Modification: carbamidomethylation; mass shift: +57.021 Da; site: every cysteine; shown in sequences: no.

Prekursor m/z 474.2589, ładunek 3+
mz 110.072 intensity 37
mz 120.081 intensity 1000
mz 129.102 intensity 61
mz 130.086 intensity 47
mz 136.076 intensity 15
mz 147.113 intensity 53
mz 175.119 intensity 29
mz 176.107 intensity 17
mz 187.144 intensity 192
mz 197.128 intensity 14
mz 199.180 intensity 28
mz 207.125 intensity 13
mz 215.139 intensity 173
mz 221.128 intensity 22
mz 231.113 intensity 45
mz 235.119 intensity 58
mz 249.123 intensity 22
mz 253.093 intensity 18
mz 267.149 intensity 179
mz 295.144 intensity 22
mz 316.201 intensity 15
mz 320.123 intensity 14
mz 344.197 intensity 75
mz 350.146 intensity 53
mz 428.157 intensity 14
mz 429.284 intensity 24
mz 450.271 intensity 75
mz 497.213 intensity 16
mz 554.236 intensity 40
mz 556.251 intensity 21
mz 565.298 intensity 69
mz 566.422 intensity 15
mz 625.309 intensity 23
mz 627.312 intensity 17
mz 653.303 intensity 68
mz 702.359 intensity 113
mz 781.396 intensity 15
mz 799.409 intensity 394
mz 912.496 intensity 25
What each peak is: [(147.113, "y1"), (450.271, "y4"), (565.298, "y5"), (702.359, "y6"), (799.409, "y7"), (912.496, "y8"), (295.144, "b2"), (129.102, "y1-18"), (130.086, "y1-17"), (781.396, "y7-18"), (267.149, "a2"), (187.144, "int TL-28"), (197.128, "int TL-18"), (207.125, "int PH-28"), (215.139, "int TL"), (221.128, "int FT-28"), (231.113, "int FT-18"), (235.119, "int PH"), (249.123, "int FT"), (253.093, "int HD"), (320.123, "int DFG"), (350.146, "int PHD"), (497.213, "int PHDF"), (554.236, "int PHDFG"), (653.303, "int PHDFGV"), (110.072, "imm H"), (120.081, "imm F")]
Top candidate: FFTLIPHDFGVK
ID confidence: 0.99
Modifications: none; Elemental formula: C71H101N15O16; Bonds covered: 7 of 11; Order not shown by the fragments: T3-L4, F9-V11

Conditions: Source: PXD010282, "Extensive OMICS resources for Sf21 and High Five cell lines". Organisms in this study: Spodoptera frugiperda and Trichoplusia ni. The sample: strain: Sf21; material: cells; extract: tryptic peptides, high pH reversed-phase prefractionated; method: MaxQuant Andromeda peak list, HCD FTMS. The digesting enzyme was trypsin. Fragment m/z values are singly charged equivalents where a charge could be assigned, and as recorded otherwise.